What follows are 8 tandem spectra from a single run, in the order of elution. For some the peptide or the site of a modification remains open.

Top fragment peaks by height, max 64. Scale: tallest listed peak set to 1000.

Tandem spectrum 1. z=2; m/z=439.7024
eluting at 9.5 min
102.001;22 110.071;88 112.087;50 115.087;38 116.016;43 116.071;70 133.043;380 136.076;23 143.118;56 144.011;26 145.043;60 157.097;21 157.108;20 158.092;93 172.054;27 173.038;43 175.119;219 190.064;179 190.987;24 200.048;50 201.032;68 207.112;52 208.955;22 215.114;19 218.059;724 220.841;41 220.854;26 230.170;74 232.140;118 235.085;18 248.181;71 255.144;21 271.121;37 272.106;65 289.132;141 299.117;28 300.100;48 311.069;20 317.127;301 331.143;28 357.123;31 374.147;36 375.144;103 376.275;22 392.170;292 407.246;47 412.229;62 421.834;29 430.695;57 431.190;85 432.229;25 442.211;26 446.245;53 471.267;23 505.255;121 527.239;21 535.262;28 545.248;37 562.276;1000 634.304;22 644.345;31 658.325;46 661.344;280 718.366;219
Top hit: C[Carbamidomethyl]GVGIC[Carbamidomethyl]GR (0.99)
Modifications: carbamidomethylation on C1 and carbamidomethylation on C6; Formula: C33H59N13O11S2; Mass error: +0.5 ppm
Annotation:
- 175.119: y1
- 232.140: y2
- 392.170: y3
- 505.255: y4
- 562.276: y5
- 661.344: y6
- 718.366: y7
- 218.059: b2
- 317.127: b3
- 374.147: b4
- 157.108: y1-H2O
- 158.092: y1-NH3
- 215.114: y2-NH3
- 375.144: y3-NH3
- 545.248: y5-NH3
- 200.048: b2-H2O
- 299.117: b3-H2O
- 133.043: a1
- 190.064: a2
- 289.132: a3
- 430.695: p-H2O++
- 431.190: p-NH3++
- 157.097: internal GV
- 331.143: internal GIC[Carbamidomethyl]
- 112.087: imm. R-NH3

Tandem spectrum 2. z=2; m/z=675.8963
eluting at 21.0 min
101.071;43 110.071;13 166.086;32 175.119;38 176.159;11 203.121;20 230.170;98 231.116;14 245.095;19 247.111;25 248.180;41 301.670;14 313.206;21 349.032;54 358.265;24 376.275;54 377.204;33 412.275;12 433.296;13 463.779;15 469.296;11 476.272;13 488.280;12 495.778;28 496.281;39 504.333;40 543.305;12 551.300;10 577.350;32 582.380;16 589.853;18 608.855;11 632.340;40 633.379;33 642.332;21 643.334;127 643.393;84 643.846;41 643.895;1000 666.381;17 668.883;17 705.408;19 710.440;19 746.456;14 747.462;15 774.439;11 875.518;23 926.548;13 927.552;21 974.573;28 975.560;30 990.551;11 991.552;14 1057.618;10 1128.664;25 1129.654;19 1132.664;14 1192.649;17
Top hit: [TMT6plex]-M[Oxidation]VGLQGSGK[TMT6plex] (0.80)
Annotation:
- 376.275: y1
- 433.296: y2
- 577.350: y4
- 705.408: y5
- 875.518: y7
- 974.573: y8
- 377.204: b1
- 476.272: b2
- 774.439: b5
- 358.265: y1-H2O
- 412.275: b2-CH4SO
- 469.296: b3-CH4SO
- 582.380: b4-CH4SO
- 710.440: b5-CH4SO
- 643.895: p-CH4SO++
- 101.071: imm. Q
- 230.170: whole tag

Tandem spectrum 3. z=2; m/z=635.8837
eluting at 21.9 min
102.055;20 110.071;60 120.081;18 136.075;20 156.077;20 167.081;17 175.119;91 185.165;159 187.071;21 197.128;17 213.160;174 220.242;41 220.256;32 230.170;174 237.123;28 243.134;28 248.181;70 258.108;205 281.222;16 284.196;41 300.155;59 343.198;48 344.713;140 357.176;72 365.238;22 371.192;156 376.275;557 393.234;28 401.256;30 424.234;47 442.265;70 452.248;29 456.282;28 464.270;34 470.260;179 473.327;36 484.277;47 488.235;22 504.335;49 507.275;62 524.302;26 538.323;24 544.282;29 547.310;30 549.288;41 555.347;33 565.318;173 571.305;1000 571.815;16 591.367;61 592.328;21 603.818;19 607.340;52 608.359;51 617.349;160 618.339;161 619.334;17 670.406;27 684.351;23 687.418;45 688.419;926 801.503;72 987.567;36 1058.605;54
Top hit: IVAGEIPSQK[TMT6plex] (0.99)
Modifications: a TMT 6/10/11-plex tag on K10; Formula: C54[13C]4H100N13[15N]O17; Mass error: +2.6 ppm
Annotation:
- 376.275: y1
- 504.335: y2
- 591.367: y3
- 688.419: y4
- 801.503: y5
- 401.256: y5++
- 987.567: y7
- 1058.605: y8
- 213.160: b2
- 284.196: b3
- 470.260: b5
- 670.406: y4-H2O
- 452.248: b5-H2O
- 185.165: a2
- 442.265: a5
- 258.108: internal AGE
- 300.155: internal GEI
- 357.176: internal VAGE
- 371.192: internal AGEI
- 102.055: imm. E
- 230.170: whole tag

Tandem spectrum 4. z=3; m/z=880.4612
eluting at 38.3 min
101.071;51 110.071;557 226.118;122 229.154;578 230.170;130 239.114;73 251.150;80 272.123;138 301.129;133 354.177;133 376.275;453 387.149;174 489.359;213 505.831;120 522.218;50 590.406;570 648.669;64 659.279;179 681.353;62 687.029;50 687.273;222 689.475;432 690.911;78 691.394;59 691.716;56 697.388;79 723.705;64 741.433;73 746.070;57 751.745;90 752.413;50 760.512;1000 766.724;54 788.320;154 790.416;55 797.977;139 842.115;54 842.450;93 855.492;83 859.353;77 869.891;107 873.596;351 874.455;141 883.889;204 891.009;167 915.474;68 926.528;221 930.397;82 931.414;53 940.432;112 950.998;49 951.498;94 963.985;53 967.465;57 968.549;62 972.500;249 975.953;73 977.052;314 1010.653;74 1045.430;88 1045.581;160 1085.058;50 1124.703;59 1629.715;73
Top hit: DGVDYHTAADLTGQANHLAVTIK[TMT6plex] (0.99)
Modifications: a TMT 6/10/11-plex tag on K23; Formula: C112[13C]4H184N31[15N]O38; Mass error: +2.4 ppm
Annotation:
- 376.275: y1
- 489.359: y2
- 590.406: y3
- 689.475: y4
- 760.512: y5
- 873.596: y6
- 1010.653: y7
- 505.831: y7++
- 1124.703: y8
- 690.911: y11++
- 741.433: y12++
- 797.977: y13++
- 855.492: y14++
- 891.009: y15++
- 926.528: y16++
- 977.052: y17++
- 1045.581: y18++
- 842.115: y22+++
- 272.123: b3
- 387.149: b4
- 687.273: b6
- 788.320: b7
- 859.353: b8
- 930.397: b9
- 1045.430: b10
- 1629.715: b16
- 883.889: b17++
- 940.432: b18++
- 975.953: b19++
- 659.279: a6
- 874.455: p-H2O+++
- 239.114: internal HT
- 251.150: internal HL
- 301.129: internal YH
- 101.071: imm. Q
- 110.071: imm. H
- 230.170: whole tag
- 842.450: y22+++ isotope

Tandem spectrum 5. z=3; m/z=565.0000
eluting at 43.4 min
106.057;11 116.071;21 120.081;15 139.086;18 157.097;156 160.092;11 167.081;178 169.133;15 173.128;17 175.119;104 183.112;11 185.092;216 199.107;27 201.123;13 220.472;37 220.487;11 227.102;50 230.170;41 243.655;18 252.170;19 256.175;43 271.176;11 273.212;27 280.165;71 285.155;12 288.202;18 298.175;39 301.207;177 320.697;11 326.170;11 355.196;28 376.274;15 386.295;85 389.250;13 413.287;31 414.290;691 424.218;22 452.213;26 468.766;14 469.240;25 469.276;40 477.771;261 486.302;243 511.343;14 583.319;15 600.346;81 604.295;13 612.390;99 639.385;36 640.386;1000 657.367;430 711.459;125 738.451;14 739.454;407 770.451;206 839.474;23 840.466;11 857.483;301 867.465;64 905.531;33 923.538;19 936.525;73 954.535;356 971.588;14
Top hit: [TMT6plex]-AIPEVPSLGNPTIR (0.99)
Modifications: a TMT 6/10/11-plex tag on the N-terminus; Formula: C73[13C]4H130N19[15N]O22; Mass error: +0.5 ppm; Termini: one end was not made by the enzyme
Annotation:
- 175.119: y1
- 288.202: y2
- 389.250: y3
- 486.302: y4
- 243.655: y4++
- 600.346: y5
- 657.367: y6
- 770.451: y7
- 857.483: y8
- 954.535: y9
- 477.771: y9++
- 301.207: b1
- 414.290: b2
- 511.343: b3
- 640.386: b4
- 739.454: b5
- 923.538: b7
- 271.176: y2-NH3
- 469.276: y4-NH3
- 583.319: y5-NH3
- 839.474: y8-H2O
- 936.525: y9-H2O
- 468.766: y9-H2O++
- 905.531: b7-H2O
- 273.212: a1
- 386.295: a2
- 612.390: a4
- 711.459: a5
- 157.097: internal PS-CO
- 167.081: internal PS-H2O
- 173.128: internal SL-CO
- 183.112: internal SL-H2O
- 185.092: internal PS
- 199.107: internal PT
- 201.123: internal SL
- 227.102: internal PE
- 280.165: internal PSL-H2O
- 285.155: internal LGN
- 298.175: internal PSL
- 326.170: internal PEV
- 355.196: internal PSLG
- 469.240: internal PSLGN
- 230.170: whole tag

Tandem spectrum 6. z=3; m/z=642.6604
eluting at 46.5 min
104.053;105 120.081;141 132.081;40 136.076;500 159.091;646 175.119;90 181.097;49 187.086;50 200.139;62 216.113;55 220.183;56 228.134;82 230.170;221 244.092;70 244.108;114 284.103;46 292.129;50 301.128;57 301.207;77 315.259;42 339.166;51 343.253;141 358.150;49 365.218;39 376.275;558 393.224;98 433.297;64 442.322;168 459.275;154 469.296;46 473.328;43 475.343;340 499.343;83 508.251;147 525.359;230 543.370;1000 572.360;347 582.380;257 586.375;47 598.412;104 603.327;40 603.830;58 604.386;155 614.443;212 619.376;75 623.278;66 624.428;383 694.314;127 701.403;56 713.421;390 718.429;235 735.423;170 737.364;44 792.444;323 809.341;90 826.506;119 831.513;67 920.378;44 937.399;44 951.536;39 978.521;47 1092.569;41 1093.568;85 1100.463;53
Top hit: [TMT6plex]-APALMIYQDAN[Deamidated]DAFR (0.99)
Modifications: a TMT 6/10/11-plex tag on the N-terminus and deamidation on N11; Formula: C83[13C]4H133N20[15N]O26S; Mass error: +2.0 ppm
Annotation:
- 175.119: y1
- 393.224: y3
- 508.251: y4
- 623.278: y5
- 694.314: y6
- 809.341: y7
- 937.399: y8
- 1100.463: y9
- 301.207: b1
- 469.296: b3
- 582.380: b4
- 713.421: b5
- 826.506: b6
- 920.378: y8-NH3
- 104.053: imm. M
- 120.081: imm. F
- 136.076: imm. Y
- 230.170: whole tag

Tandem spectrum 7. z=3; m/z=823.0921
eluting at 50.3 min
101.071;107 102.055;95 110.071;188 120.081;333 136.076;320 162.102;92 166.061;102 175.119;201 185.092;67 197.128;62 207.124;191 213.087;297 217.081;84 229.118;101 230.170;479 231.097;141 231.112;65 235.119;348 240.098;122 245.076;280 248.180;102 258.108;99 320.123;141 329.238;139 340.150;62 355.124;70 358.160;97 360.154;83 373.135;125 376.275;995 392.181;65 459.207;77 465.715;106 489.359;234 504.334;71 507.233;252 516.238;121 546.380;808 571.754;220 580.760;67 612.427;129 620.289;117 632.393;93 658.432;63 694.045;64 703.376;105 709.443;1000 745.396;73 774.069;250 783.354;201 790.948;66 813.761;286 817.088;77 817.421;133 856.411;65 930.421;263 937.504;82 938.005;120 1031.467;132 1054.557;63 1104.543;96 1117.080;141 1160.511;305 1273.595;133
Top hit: [TMT6plex]-ENM[Oxidation]YFTEIDEQIYGIK[TMT6plex] (0.99)
Modifications: a TMT 6/10/11-plex tag on the N-terminus, oxidation on M3 and a TMT 6/10/11-plex tag on K16; Formula: C106[13C]8H173N21[15N]2O35S; Mass error: +6.1 ppm
Annotation:
- 376.275: y1
- 489.359: y2
- 546.380: y3
- 709.443: y4
- 620.289: b3
- 783.354: b4
- 930.421: b5
- 1031.467: b6
- 1160.511: b7
- 1273.595: b8
- 817.088: p-H2O+++
- 213.087: internal TE-H2O
- 217.081: internal DE-CO
- 229.118: internal ID
- 231.097: internal TE
- 240.098: internal EQ-H2O
- 245.076: internal DE
- 258.108: internal EQ
- 340.150: internal EID-H2O
- 355.124: internal DEQ-H2O
- 358.160: internal EID
- 373.135: internal DEQ
- 459.207: internal TEID
- 101.071: imm. Q
- 102.055: imm. E
- 120.081: imm. F
- 136.076: imm. Y
- 230.170: whole tag
- 817.421: p-H2O+++ isotope

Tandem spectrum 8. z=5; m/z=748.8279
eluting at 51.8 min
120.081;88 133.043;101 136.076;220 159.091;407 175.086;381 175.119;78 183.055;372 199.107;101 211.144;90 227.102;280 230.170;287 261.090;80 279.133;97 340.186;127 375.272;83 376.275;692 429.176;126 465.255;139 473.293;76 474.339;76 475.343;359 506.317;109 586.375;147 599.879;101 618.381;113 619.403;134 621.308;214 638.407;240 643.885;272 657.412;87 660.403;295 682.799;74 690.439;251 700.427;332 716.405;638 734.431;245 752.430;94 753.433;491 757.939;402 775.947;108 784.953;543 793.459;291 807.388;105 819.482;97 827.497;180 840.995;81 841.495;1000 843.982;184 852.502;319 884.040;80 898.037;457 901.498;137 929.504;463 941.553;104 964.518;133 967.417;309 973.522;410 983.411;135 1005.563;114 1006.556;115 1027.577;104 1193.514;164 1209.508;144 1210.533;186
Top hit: [TMT6plex]-YILAPVGVRPGDTLLSGDTADIK[TMT6plex]PGN[Deamidated]ALTLSR (0.95)
Modifications: a TMT 6/10/11-plex tag on the N-terminus, a TMT 6/10/11-plex tag on K23 and deamidation on N26; Formula: C161[13C]8H281N41[15N]2O51; Mass error: +2.8 ppm
Annotation:
- 175.119: y1
- 660.403: y6
- 929.504: y9
- 465.255: y9++
- 643.885: y10++
- 700.427: y11++
- 757.939: y12++
- 793.459: y13++
- 843.982: y14++
- 901.498: y15++
- 973.522: y17++
- 506.317: b2
- 619.403: b3
- 690.439: b4
- 599.879: b9++
- 734.431: b12++
- 784.953: b13++
- 841.495: b14++
- 898.037: b15++
- 941.553: b16++
- 1027.577: b18++
- 964.518: y17-H2O++
- 775.947: b13-H2O++
- 586.375: internal DIK[TMT6plex]
- 657.412: internal ADIK[TMT6plex]
- 136.076: imm. Y
- 230.170: whole tag

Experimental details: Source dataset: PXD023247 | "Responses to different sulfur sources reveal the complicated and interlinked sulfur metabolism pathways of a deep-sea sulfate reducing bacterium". The biological material was derived from Oceanidesulfovibrio marinus. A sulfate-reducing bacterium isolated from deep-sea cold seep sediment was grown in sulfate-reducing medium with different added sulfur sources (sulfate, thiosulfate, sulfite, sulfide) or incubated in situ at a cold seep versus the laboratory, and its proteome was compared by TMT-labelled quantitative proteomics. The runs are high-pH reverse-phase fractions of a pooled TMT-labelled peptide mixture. Enzyme used for proteolysis: trypsin. Tandem mass spectra were obtained on Q Exactive Plus by means of HCD fragmentation.